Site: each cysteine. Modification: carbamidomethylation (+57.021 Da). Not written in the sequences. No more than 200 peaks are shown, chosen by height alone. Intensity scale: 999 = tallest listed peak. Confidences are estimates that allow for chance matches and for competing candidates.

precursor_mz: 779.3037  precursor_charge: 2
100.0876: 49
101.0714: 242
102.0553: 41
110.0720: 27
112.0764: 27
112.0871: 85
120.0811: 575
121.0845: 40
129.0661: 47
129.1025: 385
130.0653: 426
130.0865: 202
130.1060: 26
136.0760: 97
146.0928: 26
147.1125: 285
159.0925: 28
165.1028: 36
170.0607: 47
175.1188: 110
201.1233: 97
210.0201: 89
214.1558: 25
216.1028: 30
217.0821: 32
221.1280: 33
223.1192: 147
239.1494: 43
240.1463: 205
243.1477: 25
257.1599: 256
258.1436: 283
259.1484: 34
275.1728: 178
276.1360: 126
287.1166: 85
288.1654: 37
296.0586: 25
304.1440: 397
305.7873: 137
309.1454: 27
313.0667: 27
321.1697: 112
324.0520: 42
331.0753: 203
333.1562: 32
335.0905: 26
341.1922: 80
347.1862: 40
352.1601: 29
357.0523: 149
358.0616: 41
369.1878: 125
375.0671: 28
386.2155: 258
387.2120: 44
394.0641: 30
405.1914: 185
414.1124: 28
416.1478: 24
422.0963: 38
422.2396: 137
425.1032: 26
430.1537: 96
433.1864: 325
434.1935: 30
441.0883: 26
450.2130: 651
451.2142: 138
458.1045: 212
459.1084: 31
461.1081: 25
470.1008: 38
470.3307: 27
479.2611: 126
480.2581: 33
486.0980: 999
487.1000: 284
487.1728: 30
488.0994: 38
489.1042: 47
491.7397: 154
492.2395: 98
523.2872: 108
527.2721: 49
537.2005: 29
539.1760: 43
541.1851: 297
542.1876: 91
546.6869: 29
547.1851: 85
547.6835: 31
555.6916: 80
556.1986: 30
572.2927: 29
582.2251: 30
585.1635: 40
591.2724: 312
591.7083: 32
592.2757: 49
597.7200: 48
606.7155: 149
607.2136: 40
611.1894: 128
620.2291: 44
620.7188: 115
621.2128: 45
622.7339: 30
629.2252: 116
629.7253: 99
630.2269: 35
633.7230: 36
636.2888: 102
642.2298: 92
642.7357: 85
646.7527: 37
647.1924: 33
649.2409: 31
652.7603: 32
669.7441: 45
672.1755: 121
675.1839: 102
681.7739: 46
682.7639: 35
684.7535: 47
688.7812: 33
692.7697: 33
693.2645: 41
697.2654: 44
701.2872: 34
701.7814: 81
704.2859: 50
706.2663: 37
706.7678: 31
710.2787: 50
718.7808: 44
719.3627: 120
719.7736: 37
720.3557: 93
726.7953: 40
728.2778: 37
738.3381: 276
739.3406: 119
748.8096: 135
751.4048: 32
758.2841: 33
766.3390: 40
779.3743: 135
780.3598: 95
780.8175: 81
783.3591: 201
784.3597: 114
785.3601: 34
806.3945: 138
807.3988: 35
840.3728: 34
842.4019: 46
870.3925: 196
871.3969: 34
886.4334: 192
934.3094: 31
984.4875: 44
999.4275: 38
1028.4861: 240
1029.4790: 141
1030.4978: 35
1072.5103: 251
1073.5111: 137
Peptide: M[+15.9949]REWFSETFQK plus an iron(III) ion in place of three protons (+52.911 Da), site not determined
Match probability: 90%
Runners-up: none found
Protein match: Apolipoprotein C-I (APOC1, P02654) | Position in protein: 64-74 | Protein's organism: Homo sapiens
Interpreted peaks: {"147.1125": "y1", "275.1728": "y2", "422.2396": "y3", "523.2872": "y4", "886.4334": "y7", "1072.5103": "y8", "304.1440": "b2", "486.0980": "b3", "672.1755": "b4", "642.2298": "b9²⁺", "129.1025": "y1-H2O", "130.0865": "y1-NH3", "257.1599": "y2-H2O", "258.1436": "y2-NH3", "697.2654": "y10-NH3²⁺", "240.1463": "b2-CH4SO", "287.1166": "b2-NH3", "422.0963": "b3-CH4SO", "458.1045": "a3", "101.0714": "immonium Q", "102.0553": "immonium E", "112.0871": "immonium R-NH3", "120.0811": "immonium F", "159.0925": "immonium W", "121.0845": "immonium F+i", "130.1060": "y1-H2O+i", "259.1484": "y2-NH3+i", "459.1084": "a3+i", "487.1000": "b3+i", "488.0994": "b3+2i", "642.7357": "b9²⁺+i", "1073.5111": "y8+i"}

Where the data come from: Sample origin: Homo sapiens. Sample conditions: material: HDL from plasma; clinical group: healthy control (potential kidney donor). The enzyme used for digestion was trypsin. Mass spectrometer: Q Exactive.